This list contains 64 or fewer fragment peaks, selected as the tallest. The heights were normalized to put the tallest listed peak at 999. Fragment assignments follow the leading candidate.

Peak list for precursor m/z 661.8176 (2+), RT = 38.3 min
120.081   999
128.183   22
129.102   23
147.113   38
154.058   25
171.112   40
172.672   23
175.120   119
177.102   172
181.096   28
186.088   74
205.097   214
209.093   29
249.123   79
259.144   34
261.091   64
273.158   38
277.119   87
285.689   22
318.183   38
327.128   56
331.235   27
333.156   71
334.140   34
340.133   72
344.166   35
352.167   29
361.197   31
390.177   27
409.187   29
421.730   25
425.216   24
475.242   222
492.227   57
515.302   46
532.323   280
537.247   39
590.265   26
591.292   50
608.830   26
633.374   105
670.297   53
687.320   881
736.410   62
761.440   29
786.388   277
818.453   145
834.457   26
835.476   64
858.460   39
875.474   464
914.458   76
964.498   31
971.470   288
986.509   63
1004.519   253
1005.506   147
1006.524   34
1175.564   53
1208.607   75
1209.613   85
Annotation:
120.081: immonium F
175.120: y1
177.102: a2
186.088: int. GQ
205.097: b2
327.128: int. PDN
333.156: int. FGQ
344.166: y5^2
352.167: b3
361.197: y2
390.177: int. GFGQ
409.187: b4
475.242: y3
537.247: b5
590.265: y4
670.297: y5-NH3
687.320: y5
786.388: y6
914.458: y7
971.470: y8
1175.564: y10
Top candidate: FGFGQVPDNWR
Certainty: 99%
Matched intensity: 57%
Bonds covered: 10 of 10
Source protein: Lysyl oxidase homolog 1 (LOXL1, Q08397)
Organism: Homo sapiens
Stretches of unproven order: none

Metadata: Material from Homo sapiens was analysed. Conditions of this sample: material: atrial amyloid fibril water extract; clinical group: atrial fibrillation with isolated atrial amyloidosis; extract: water extract of fibrils, trypsin digest. Cleaved with trypsin. Data were collected with HCD fragmentation on Q Exactive HF.